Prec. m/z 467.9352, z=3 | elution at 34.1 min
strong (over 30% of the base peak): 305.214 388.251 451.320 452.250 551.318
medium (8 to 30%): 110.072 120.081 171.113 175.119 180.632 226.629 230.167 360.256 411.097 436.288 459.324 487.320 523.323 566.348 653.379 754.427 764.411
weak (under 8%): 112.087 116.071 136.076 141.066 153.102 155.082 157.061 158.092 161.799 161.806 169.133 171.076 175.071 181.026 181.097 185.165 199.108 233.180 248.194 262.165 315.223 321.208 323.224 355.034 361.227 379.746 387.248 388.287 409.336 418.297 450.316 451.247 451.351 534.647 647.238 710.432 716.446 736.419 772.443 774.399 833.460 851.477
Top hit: (tmtpro)-M(ox)VPTSDK(tmtpro) (99%)
Molecular formula: C48[13C]14H106N10[15N]4O19S
Calculated monoisotopic mass: 1400.7830 Da
Error: +0.5 ppm
Intensity explained: 47%
Backbone bonds with an ion: 6 of 6
Residues whose order the peaks leave open: none
Fragment assignments: intact tag at 305.214, y1 at 451.320, b1 at 452.250, b2-CH4SO at 487.320, a2 at 523.323, b2 at 551.318, y2 at 566.348, y3 at 653.379, y4-H2O at 736.419, y4 at 754.427, y5 at 851.477

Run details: Biological source: Homo sapiens. Conditions of this sample: strain: PC3; fraction: 12. Digestion of the proteins employed trypsin. Peptides were fragmented with HCD and the spectra were recorded on Q Exactive.